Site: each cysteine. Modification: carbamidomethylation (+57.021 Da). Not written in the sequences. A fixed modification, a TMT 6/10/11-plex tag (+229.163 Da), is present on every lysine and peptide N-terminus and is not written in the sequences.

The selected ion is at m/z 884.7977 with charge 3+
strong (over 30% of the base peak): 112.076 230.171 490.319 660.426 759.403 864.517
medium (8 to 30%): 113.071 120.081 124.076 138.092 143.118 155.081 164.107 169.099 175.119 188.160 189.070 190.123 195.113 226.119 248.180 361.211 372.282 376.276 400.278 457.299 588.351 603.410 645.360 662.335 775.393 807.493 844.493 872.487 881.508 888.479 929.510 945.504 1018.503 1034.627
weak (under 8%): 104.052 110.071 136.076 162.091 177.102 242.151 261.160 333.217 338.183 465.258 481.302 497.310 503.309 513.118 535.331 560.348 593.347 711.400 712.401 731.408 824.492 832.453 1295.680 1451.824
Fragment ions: 104.052 Imm-M; 120.081 Imm-F; 226.119 internal GPA; 230.171 tag ion; 372.282 a2; 376.276 y1; 400.278 b2; 457.299 b3; 490.319 y2; 603.410 y3; 645.360 b5; 660.426 y4; 731.408 a6; 759.403 b6; 807.493 y5; 844.493 a7; 864.517 y6; 872.487 b7; 929.510 b8; 1034.627 y8
Putative peptide: GIGMGNLGPAGM[Oxidation]GMEGIGFGINK (0.55); or GIGMGNLGPAGMGM[Oxidation]EGIGFGINK (0.45)
From protein: Heterogeneous nuclear ribonucleoprotein M (Hnrnpm, Q9D0E1); Species: Mus musculus; Precursor neutral mass: 2651.371 Da

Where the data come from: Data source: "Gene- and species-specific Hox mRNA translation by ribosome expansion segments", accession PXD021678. The analysed material came from Mus musculus. The sample: strain: C3H/10T1/2; material: cell lysate; extract: 4xS1m aptamer RNA pulldown, RNase A eluate. Digest: trypsin. The instrument in this experiment was LTQ Orbitrap Elite; ions were fragmented by HCD.